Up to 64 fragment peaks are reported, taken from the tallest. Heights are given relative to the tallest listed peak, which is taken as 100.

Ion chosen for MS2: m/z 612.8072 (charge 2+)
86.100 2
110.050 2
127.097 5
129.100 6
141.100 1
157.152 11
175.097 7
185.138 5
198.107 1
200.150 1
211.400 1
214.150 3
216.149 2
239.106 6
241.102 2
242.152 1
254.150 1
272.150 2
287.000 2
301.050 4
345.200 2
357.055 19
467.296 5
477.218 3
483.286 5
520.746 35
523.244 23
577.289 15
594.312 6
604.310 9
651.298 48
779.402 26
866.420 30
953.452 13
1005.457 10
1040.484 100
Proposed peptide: ALSSSKQSSSSR
Estimated probability: 0.99
Calculated mass: 1223.6106 Da
Explained intensity: 70%
Order not shown by the fragments: S8-R12
Peaks accounted for: {"254.150": "b(3)-H2O", "520.746": "y(10)^2", "523.244": "y(5)", "577.289": "y(11)^2", "651.298": "y(6)", "779.402": "y(7)", "866.420": "y(8)", "953.452": "y(9)", "1040.484": "y(10)"}

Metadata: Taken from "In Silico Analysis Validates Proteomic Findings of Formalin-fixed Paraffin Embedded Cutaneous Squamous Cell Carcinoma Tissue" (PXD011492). This sample is of Homo sapiens origin. Experimental condition: material: skin tissue, formalin-fixed paraffin-embedded, laser-capture microdissected; clinical group: cutaneous squamous cell carcinoma tumor. Enzyme used for proteolysis: trypsin. Instrument used: LTQ Orbitrap.